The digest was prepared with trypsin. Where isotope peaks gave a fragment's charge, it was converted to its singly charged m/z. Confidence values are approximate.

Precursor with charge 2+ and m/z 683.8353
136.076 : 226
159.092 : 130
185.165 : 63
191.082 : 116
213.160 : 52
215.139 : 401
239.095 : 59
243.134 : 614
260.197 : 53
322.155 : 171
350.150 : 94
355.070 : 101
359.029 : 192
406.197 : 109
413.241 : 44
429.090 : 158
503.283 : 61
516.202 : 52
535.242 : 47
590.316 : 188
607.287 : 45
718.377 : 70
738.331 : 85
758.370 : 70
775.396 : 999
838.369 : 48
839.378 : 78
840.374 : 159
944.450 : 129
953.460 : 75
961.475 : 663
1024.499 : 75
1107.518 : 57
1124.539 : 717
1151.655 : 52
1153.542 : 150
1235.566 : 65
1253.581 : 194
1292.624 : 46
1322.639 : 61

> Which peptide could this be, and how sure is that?
  IEYWGQSNELK (prob. 99%)

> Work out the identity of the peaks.
| m/z | ion |
|---|---|
| 775.396 | y_7+ |
| 1124.539 | y_9+ |
| 961.475 | y_8+ |
| 243.134 | b_2+ |
| 215.139 | a_2+ |
| 136.076 | immonium Y |
| 1253.581 | y_10+ |
| 590.316 | y_5+ |
| 322.155 | internal-YW-CO |
| 159.092 | immonium W |
| 944.450 | y_8-NH3+ |
| 406.197 | b_3+ |
| 350.150 | internal-YW |
| 758.370 | y_7-NH3+ |
| 718.377 | y_6+ |
| 1235.566 | y_10-H2O+ |
| 503.283 | y_4+ |
| 1107.518 | y_9-NH3+ |
| 260.197 | y_2+ |

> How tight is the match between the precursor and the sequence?
Referenced to the computed m/z of 683.8355, the error is -0.3 ppm.

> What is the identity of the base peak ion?
The identity of the m/z 775.396 peak is y_7+: the last 7 residues (GQSNELK), charge 1+.